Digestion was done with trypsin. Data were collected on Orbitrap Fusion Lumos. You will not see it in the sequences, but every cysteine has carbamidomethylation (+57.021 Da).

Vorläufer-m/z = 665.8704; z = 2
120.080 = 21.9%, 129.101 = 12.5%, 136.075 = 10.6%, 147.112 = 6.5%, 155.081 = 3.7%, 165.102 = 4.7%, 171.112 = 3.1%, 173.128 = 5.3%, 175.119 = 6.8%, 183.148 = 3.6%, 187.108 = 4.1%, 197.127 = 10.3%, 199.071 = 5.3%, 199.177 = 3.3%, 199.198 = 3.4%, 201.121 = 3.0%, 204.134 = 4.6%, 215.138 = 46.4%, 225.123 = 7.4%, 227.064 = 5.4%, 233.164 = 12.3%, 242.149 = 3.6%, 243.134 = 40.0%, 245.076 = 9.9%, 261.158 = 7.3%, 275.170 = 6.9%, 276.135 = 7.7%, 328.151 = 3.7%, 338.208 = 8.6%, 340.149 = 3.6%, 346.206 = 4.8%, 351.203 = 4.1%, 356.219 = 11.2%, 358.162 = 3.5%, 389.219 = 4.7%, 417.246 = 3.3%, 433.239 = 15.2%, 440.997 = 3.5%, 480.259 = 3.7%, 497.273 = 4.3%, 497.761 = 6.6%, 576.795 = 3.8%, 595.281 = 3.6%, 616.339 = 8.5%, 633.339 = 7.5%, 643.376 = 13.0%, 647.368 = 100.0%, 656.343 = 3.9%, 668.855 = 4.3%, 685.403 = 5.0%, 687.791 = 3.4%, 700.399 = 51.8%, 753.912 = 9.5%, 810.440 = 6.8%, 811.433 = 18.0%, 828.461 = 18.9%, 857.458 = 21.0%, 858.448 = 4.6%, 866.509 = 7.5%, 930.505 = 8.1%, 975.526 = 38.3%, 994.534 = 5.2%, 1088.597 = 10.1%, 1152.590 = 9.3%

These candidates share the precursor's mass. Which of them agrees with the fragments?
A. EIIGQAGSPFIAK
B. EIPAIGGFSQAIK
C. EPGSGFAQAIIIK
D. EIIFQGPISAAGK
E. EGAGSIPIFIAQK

Candidate D.

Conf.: secure
Peak annotations: imm. F (120.080), y1-H2O (129.101), y1 (147.112), internal GP (155.081), internal IS-CO (173.128), y2-NH3 (187.108), internal IS (201.121), y2 (204.134), a2 (215.138), b2-H2O (225.123), internal IF-CO (233.164), b2 (243.134), internal IF (261.158), y3 (275.170), internal FQ (276.135), b3-H2O (338.208), y4 (346.206), b3 (356.219), internal IFQ (389.219), y5 (433.239), internal PISAAG (497.273), y7 (643.376), y8 (700.399), y9-H2O (810.440), y9-NH3 (811.433), y9 (828.461), y10 (975.526), y11 (1088.597)